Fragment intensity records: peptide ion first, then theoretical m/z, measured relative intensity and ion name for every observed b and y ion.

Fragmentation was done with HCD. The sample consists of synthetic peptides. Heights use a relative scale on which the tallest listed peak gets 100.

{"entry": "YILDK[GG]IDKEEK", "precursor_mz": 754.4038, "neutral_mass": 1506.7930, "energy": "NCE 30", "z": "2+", "mz": [147.11,276.16,277.15,390.24,405.20,502.27,505.27,533.29,559.79,616.33,616.83,648.32,672.87,681.35,747.40,761.40,860.49,975.51,1003.54,1118.57,1231.65,1232.65,1361.69], "height": [24,21,61,5,10,10,7,23,23,100,38,24,30,5,8,29,9,9,31,54,77,38,11], "ann": ["y1","y2","b2","b3","y3","y7^2","b4","y4","y8^2","y9^2","b9^2","y5","y10^2","b10^2","b5","y6","b6","b7","y7","y8","y9","b9","b10"]}

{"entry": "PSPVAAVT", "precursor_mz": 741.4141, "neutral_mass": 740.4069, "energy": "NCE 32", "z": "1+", "mz": [185.09,219.13,282.14,361.21,381.21,452.25,523.29,557.33,622.36,644.36], "height": [16,3,9,3,57,47,100,24,38,2], "ann": ["b2","y2","b3","y4","b4","b5","b6","y6","b7","y7"]}

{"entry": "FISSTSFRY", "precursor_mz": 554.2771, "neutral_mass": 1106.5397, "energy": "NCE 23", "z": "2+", "mz": [182.08,261.16,338.18,348.19,424.20,463.74,480.74,485.25,536.27,572.28,673.33,760.36,847.39,960.48], "height": [19,26,2,3,2,1,2,3,6,7,5,10,100,4], "ann": ["y1","b2","y2","b3","y7^2","b8^2","y8^2","y3","b5","y4","y5","y6","y7","y8"]}

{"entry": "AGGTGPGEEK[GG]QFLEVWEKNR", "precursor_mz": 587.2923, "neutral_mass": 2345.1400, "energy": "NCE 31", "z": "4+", "mz": [129.07,175.12,186.09,209.13,287.14,289.16,344.16,366.69,416.23,417.26,480.75,530.95,537.29,546.30,563.76,573.97,610.82,627.27,635.99,668.34,674.85,687.34,721.03,732.38,740.03,759.04,795.92,831.45,860.44,924.97,953.48,960.49,1002.00,1030.51,1073.57,1220.64], "height": [33,7,12,2,9,4,5,15,21,16,10,8,30,21,2,4,47,3,7,90,26,100,27,49,29,42,9,24,15,8,14,25,20,9,8,3], "ann": ["b2","y1","b3","y3^2","b4","y2","b5","y5^2","y6^2","y3","y7^2","y11^3","y8^2","y4","b11^2","y12^3","y9^2","b8","y14^3","y15^3","y10^2","y16^3","y17^3","y5","y18^3","y19^3","y11^2","y6","y12^2","y13^2","y14^2","y7","y15^2","y16^2","y8","y9"]}